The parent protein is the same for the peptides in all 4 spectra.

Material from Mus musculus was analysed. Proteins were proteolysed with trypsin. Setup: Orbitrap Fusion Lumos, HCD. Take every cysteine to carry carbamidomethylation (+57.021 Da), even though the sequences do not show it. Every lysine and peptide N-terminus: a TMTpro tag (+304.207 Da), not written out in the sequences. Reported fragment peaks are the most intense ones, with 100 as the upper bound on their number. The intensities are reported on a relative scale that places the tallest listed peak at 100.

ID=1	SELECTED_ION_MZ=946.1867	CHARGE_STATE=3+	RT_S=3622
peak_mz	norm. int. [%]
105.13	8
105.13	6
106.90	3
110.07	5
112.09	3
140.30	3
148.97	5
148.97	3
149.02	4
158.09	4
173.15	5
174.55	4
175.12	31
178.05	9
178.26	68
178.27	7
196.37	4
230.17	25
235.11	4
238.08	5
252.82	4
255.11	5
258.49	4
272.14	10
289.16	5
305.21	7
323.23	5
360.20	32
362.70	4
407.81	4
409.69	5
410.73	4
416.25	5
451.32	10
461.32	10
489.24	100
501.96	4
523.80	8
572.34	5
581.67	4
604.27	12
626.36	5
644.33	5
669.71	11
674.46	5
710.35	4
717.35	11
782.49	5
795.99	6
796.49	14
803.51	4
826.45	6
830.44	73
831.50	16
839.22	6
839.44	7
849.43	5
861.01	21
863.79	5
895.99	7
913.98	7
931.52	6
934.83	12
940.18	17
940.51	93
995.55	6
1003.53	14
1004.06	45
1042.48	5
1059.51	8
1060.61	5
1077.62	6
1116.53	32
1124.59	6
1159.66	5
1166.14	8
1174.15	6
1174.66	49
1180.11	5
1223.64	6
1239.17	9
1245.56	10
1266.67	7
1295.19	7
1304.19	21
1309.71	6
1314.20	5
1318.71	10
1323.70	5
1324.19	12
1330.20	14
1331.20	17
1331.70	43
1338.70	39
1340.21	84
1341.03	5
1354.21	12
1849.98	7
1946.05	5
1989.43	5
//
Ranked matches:
1. RQIENTLKEGNDILDEANR | almost certain
Labelled peaks: 489.24 y4 | 940.51 prec-NH3^3 | 830.44 y7 | 1174.66 b15^2 | 1004.06 b12^2 | 1116.53 y10 | 360.20 y3 | 175.12 y1 | 861.01 b9^2 | 940.18 prec-H2O^3 | 831.50 b4 | 796.49 b8^2 | 1003.53 y15^2 | 604.27 y5 | 717.35 y6 | 1245.56 y11 | 461.32 b1 | 272.14 y2-NH3 | 1239.17 b16^2 | 1059.51 y9 | 1166.14 b15-NH3^2 | 523.80 b6^2 | 839.44 y12^2 | 895.99 y13^2 | 305.21 whole tag | 1124.59 y17^2 | 995.55 b12-NH3^2 | 289.16 y2 | 572.34 b2-NH3 | 416.25 b4^2 | 1042.48 y9-NH3 | 1180.11 y18-NH3^2 | 674.46 a3 | 803.51 a4 | 158.09 y1-NH3 | 112.09 imm(R-NH3)

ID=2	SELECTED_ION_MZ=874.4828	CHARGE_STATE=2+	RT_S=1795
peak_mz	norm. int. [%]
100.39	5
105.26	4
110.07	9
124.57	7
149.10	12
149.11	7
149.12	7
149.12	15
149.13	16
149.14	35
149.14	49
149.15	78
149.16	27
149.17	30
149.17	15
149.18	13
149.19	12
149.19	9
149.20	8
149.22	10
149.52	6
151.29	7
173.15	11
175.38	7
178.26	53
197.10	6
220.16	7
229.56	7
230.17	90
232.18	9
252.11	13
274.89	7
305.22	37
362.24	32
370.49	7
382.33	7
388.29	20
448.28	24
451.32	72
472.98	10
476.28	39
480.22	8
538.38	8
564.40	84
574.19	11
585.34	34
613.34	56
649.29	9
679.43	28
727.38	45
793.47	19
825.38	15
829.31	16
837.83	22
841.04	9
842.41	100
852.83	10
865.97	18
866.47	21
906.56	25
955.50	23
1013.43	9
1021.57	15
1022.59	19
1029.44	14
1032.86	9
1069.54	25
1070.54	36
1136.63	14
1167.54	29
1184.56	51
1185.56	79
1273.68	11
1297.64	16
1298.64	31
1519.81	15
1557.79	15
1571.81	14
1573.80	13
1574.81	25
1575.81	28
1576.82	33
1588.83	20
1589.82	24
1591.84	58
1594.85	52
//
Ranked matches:
1. GNHNDLNDLK | almost certain
Labelled peaks: 842.41 b5 | 564.40 y2 | 451.32 y1 | 613.34 b3 | 1184.56 b8 | 727.38 b4 | 476.28 b2 | 305.22 whole tag | 585.34 a3 | 362.24 b1 | 1167.54 b8-NH3 | 679.43 y3 | 906.56 y5 | 1069.54 b7 | 448.28 a2 | 955.50 b6 | 866.47 prec-NH3^2 iso1 | 793.47 y4 | 865.97 prec-NH3^2 | 1297.64 b9 | 825.38 b5-NH3 | 110.07 imm(H) | 480.22 int(HNDL)

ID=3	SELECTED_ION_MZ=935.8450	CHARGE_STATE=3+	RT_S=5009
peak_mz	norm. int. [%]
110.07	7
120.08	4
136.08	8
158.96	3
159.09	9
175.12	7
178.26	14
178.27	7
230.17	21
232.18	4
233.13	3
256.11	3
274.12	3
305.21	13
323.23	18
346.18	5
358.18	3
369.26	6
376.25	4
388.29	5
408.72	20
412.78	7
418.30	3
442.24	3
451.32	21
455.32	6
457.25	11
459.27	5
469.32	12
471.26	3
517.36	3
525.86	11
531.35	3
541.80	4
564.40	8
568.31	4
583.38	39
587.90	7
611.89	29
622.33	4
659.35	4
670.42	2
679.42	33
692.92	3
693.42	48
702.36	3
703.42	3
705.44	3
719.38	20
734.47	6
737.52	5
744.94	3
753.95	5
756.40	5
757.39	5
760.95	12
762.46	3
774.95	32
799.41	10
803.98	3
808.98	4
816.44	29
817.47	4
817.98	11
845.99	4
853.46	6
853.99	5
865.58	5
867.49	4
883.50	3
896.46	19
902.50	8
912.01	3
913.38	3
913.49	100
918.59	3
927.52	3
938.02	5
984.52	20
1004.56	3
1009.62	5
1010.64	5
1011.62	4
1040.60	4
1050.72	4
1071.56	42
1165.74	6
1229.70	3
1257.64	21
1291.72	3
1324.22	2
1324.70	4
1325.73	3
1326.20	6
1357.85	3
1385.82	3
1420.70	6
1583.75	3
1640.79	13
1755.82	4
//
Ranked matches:
1. KSLLDGYYWSAPPPYLGNR | almost certain
Labelled peaks: 913.49 y8 | 693.42 b7^2 | 1071.56 y10 | 583.38 b5^2 | 774.95 b8^2 | 816.44 y7 | 611.89 b6^2 | 1257.64 y11 | 408.72 y7^2 | 984.52 y9 | 719.38 y6 | 896.46 y8-NH3 | 305.21 whole tag | 1640.79 y14 | 469.32 b3^2 | 457.25 y8^2 | 525.86 b4^2 | 799.41 y7-NH3 | 159.09 imm(W) | 902.50 b10-H2O^2 | 136.08 imm(Y) | 175.12 y1 | 412.78 b2^2 | 1420.70 y12 | 1165.74 b5 | 369.26 b1^2 | 459.27 y4 | 938.02 b11-H2O^2 | 346.18 y3 | 737.52 b1 | 1050.72 b4 | 1755.82 y15 | 568.31 int(PPPYL) | 622.33 y5 | 471.26 int(PPYL) | 442.24 y4-NH3 | 702.36 y6-NH3 | 358.18 int(PPY) | 274.12 int(WS) | 256.11 int(WS-H2O) | 1385.82 b7

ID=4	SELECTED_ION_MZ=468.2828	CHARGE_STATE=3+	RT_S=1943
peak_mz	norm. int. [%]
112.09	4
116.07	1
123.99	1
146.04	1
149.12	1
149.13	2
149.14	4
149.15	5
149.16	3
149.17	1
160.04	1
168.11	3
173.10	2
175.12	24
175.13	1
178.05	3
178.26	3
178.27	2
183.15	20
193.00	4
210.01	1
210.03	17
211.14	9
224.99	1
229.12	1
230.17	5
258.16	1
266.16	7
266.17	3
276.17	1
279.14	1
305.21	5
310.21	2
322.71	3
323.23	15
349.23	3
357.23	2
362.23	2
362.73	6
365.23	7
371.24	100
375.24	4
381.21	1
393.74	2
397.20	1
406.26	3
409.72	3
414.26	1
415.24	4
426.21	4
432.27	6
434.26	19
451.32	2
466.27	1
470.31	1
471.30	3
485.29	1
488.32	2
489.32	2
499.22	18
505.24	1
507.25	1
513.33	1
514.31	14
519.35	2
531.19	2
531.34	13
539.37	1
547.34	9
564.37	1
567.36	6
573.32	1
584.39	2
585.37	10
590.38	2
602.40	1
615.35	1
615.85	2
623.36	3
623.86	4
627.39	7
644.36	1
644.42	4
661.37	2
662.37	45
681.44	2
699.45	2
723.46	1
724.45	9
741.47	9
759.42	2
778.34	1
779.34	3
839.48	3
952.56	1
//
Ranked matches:
1. EIDPIVTRR | almost certain
Labelled peaks: 371.24 y6^2 | 662.37 b3 | 175.12 y1 | 183.15 int(PI-CO) | 434.26 b1 | 514.31 y4-NH3 | 531.34 y4 | 741.47 y6 | 547.34 b2 | 724.45 y6-NH3 | 211.14 int(PI) | 627.39 y5-NH3 | 362.73 y6-NH3^2 | 432.27 y3 | 567.36 int(PIVTR) | 305.21 whole tag | 644.42 y5 | 415.24 y3-NH3 | 112.09 imm(R-NH3) | 322.71 y5^2 | 406.26 a1 | 266.17 y4^2 | 839.48 y7-NH3 | 310.21 int(PIV) | 519.35 a2 | 362.23 y6-H2O^2 | 357.23 int(VTR) | 759.42 b4 | 229.12 int(ID) | 513.33 y4-H2O | 258.16 int(TR) | 723.46 y6-H2O | 485.29 y8^2 | 470.31 int(IVTR) | 952.56 y8-NH3 | 644.36 b3-H2O | 414.26 y3-H2O

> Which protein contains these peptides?
Laminin subunit alpha-2 (Lama2, Q60675).